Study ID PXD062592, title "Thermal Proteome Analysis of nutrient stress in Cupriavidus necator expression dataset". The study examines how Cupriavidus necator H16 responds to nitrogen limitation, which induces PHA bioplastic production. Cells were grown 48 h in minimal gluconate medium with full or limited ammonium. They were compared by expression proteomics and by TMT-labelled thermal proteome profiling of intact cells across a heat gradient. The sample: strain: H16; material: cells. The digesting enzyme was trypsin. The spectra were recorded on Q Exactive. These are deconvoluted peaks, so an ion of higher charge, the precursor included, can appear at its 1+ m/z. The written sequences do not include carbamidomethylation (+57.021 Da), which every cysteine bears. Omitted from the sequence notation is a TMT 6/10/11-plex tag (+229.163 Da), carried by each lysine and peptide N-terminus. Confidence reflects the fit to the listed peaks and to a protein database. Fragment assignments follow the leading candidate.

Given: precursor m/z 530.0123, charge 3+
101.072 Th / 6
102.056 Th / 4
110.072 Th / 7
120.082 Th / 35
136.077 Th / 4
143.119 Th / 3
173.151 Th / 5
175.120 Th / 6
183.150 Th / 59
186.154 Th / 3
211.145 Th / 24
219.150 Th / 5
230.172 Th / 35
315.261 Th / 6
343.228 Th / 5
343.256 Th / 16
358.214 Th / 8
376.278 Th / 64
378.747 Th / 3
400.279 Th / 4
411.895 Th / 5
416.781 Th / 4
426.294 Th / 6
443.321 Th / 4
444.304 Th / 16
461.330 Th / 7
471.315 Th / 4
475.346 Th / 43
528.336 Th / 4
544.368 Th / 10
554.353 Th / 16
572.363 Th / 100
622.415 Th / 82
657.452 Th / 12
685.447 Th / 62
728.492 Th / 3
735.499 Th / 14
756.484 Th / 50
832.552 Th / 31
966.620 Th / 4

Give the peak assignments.
- y(1) +K, 376.28
- y(2) +V, 475.35
- y(3) +F, 622.42
- y(4) +I, 735.50
- y(5) +P, 832.55
- y(5)++, 416.78
- b(1) +L, 343.26
- b(2) +T, 444.30
- b(3) +Q, 572.36
- b(4) +L, 685.45
- b(5) +A, 756.48
- b(7) +PI, 966.62
- b(2)-H2O, 426.29
- b(3)-H2O, 554.35
- a(1), 315.26
- a(3), 544.37
- a(4), 657.45
- a(5), 728.49
- int(PI-CO), 183.15
- int(PI), 211.15
- int(PIF), 358.21
- Q immonium, 101.07
- F immonium, 120.08
- tag ion, 230.17

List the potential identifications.
LTQLAPIFVK (confident, 99%)

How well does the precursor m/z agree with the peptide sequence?
The theoretical m/z is 530.0128, which gives an error of -0.9 ppm.

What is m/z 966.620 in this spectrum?
That peak, m/z 966.620, is b(7): the first 7 residues (LTQLAPI), charge 1+.